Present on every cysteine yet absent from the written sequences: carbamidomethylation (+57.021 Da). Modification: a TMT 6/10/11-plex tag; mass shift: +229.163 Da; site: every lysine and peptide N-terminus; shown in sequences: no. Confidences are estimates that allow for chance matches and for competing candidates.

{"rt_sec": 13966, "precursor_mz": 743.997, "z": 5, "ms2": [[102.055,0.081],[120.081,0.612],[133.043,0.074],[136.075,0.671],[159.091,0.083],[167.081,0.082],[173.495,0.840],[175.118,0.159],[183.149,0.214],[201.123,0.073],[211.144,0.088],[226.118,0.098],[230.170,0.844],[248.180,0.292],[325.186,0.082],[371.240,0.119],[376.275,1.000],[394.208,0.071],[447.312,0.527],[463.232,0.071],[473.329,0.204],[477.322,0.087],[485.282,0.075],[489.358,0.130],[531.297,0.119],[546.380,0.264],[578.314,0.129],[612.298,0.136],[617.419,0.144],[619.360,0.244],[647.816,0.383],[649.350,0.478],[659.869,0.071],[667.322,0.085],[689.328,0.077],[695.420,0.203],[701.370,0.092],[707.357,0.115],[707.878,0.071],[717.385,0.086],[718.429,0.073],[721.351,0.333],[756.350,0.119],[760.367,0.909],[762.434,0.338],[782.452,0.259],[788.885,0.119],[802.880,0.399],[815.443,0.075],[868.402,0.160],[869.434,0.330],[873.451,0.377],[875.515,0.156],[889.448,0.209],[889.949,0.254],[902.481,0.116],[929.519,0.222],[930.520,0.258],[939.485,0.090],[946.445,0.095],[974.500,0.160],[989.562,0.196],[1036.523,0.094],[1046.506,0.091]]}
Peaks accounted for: 376.275 = y1 +K, 619.360 = y3 +NE, 902.481 = y6 +PAD, 659.869 = y9^2+ +RLF, 717.385 = y10^2+ +D, 889.448 = y14^2+, 974.500 = y16^2+ +AV, 578.314 = b3 +NFS, 649.350 = b4 +A, 762.434 = b5 +I, 875.515 = b6 +I, 989.562 = b7 +N, 394.208 = y5-H2O^2+, 325.186 = internal INP, 667.322 = internal PPQACI, 102.055 = imm. E, 120.081 = imm. F, 133.043 = imm. C(cam), 230.170 = cleaved tag, 889.949 = y14^2+ 13C
Interpretation: NFSAIINPPQACILAVGASEDRLFPADNEK
Probability correct: 0.90
Elemental formula: C159[13C]8H265N41[15N]2O50S | Calculated monoisotopic mass: 3714.9445 Da | Bond coverage: 12 of 29 | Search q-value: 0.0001 | Residues whose order the peaks leave open: N1-S3, P8-L14, A15-V16, G17-E20, R22-F24, P25-D27, N28-E29
Probably co-isolated: ATENDIYNFFSPLNPVR (3+, m/z 742.72): 175.118 = y1, 371.240 = y3, 485.282 = y4, 531.297 = b3, 695.420 = y6, 760.367 = b5, 782.452 = y7, 873.451 = b6, 929.519 = y8

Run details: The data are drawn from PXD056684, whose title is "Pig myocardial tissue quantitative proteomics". The sample was taken from Sus scrofa domesticus. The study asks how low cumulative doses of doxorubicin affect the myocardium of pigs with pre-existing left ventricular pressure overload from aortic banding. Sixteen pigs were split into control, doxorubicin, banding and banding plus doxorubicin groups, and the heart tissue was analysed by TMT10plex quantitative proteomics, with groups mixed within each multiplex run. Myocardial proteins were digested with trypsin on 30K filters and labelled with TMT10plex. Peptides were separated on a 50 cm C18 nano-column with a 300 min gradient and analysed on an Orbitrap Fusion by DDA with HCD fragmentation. Recorded for this sample: strain: Large White; material: myocardial tissue. For digestion, trypsin was used. The fragmentation method was HCD, and the measurements were made on Orbitrap Fusion.